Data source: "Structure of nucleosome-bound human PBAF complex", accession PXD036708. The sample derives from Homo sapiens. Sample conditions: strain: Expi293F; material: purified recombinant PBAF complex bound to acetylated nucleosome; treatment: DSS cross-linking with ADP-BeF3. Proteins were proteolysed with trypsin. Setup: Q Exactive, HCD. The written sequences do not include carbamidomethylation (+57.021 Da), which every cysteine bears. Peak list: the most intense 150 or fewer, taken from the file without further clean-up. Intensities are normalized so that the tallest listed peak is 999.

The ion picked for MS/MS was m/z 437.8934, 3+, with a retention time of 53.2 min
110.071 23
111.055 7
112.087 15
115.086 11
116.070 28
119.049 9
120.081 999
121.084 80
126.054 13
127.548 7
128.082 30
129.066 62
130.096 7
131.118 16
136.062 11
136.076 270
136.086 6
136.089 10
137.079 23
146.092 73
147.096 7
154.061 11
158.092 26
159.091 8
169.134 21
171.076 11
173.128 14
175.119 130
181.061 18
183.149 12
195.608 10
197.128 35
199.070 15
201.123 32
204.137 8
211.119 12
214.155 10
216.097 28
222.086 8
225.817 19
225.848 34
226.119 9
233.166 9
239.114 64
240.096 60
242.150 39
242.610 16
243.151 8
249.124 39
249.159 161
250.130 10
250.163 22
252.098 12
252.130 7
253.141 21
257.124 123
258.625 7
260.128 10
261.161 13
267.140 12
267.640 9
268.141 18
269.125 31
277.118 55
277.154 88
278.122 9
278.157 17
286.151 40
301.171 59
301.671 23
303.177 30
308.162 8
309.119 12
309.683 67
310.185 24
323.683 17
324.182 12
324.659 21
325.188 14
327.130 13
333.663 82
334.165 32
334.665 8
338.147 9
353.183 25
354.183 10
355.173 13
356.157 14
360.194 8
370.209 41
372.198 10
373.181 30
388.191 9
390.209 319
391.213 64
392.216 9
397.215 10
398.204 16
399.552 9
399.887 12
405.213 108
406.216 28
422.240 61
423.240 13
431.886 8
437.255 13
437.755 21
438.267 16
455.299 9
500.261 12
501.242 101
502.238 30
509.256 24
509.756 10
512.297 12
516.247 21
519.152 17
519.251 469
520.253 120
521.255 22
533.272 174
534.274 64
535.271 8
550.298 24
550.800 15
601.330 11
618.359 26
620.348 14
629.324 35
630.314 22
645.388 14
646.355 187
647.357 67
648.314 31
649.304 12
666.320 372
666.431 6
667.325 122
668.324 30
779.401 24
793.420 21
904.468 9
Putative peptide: YLQQIFESQR 0.99
Formula: C59H90N16O18
Calculated monoisotopic mass: 1310.6619 Da
Explained intensity: 76%
Cleavages seen: 8 of 9
Observed mass: 1310.658 Da
Order taken from the database: Y1-L2
Peaks accounted for:
  112.09 immonium R-NH3
  120.08 immonium F
  121.08 immonium F+i
  136.08 immonium Y
  137.08 immonium Y+i
  158.09 y(1)-NH3
  175.12 y(1)
  195.61 y(3)²⁺
  214.16 int(LQ-CO)
  216.10 int(SQ)
  233.17 int(IF-CO)
  242.15 int(LQ)
  243.15 int(LQ)+i
  249.12 int(FE-CO)
  249.16 a(2)
  250.13 int(FE-CO)+i
  250.16 a(2)+i
  257.12 int(QQ)
  260.13 y(4)²⁺
  261.16 int(IF)
  277.12 int(FE)
  277.15 b(2)
  278.12 int(FE)+i
  278.16 b(2)+i
  286.15 y(2)-NH3
  303.18 y(2)
  324.66 y(5)-H2O²⁺
  333.66 y(5)²⁺
  334.17 y(5)²⁺+i
  334.67 y(5)²⁺+2i
  370.21 int(LQQ)
  372.20 y(3)-H2O
  373.18 y(3)-NH3
  390.21 y(3)
  391.21 y(3)+i
  392.22 y(3)+2i
  405.21 b(3)
  406.22 b(3)+i
  431.89 prec-H2O³⁺
  501.24 y(4)-H2O
  509.26 y(8)-H2O²⁺
  509.76 y(8)-H2O²⁺+i
  516.25 b(4)-NH3
  519.25 y(4)
  520.25 y(4)+i
  521.26 y(4)+2i
  533.27 b(4)
  534.27 b(4)+i
  618.36 a(5)
  629.32 b(5)-NH3
  646.36 b(5)
  647.36 b(5)+i
  648.31 y(5)-H2O
  666.32 y(5)
  667.33 y(5)+i
  668.32 y(5)+2i
  779.40 y(6)
  793.42 b(6)